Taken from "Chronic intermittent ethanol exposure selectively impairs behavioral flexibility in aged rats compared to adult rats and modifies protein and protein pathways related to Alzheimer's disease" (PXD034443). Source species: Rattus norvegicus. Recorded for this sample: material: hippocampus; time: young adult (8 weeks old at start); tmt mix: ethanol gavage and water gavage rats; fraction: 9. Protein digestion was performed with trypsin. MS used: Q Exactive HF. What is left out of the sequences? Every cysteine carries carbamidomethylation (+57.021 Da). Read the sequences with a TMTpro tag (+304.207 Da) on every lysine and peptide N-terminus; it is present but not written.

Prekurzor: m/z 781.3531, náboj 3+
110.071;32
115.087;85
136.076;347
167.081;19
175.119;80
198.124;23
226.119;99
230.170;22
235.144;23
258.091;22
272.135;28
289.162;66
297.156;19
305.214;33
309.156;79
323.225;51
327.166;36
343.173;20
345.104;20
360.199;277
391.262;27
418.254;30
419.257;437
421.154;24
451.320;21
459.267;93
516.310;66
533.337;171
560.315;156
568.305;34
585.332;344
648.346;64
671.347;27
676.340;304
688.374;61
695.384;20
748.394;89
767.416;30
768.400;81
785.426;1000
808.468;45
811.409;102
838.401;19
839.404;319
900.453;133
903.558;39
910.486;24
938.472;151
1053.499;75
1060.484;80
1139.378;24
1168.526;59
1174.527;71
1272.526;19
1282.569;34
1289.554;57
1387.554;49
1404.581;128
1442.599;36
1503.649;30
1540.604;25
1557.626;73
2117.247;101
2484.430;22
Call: NPCYVDDNCDPQTVANR
Match confidence: 0.99
Theoretical neutral mass: 2341.0388 Da
Mass error: -0.6 ppm
Intensity explained: 80%
Cleavages seen: 16 of 16
Neutral mass: 2341.037 Da
Stretches of unproven order: none
Peak identities:
- 785.426: y7
- 419.257: b1
- 136.076: immonium Y
- 839.404: b4
- 676.340: b3
- 360.199: y3
- 560.315: y5
- 938.472: b5
- 900.453: y8
- 1404.581: y12
- 811.409: a4
- 226.119: internal PQ
- 459.267: y4
- 768.400: y7-NH3
- 175.119: y1
- 1060.484: y9
- 309.156: internal PQT-H2O
- 1053.499: b6
- 1557.626: b10
- 1174.527: y10
- 516.310: b2
- 289.162: y2
- 648.346: a3
- 688.374: y6
- 1168.526: b7
- 1289.554: y11
- 1387.554: y12-NH3
- 1442.599: b9
- 327.166: internal PQT
- 1282.569: b8
- 305.214: cleaved tag
- 767.416: y7-H2O
- 1503.649: y13
- 272.135: y2-NH3
- 671.347: y6-NH3
- 391.262: a1
- 1540.604: b10-NH3
- 421.154: internal PCY
- 198.124: internal PQ-CO
- 258.091: internal PC
- 345.104: internal DDN
- 343.173: y3-NH3
- 1272.526: y11-NH3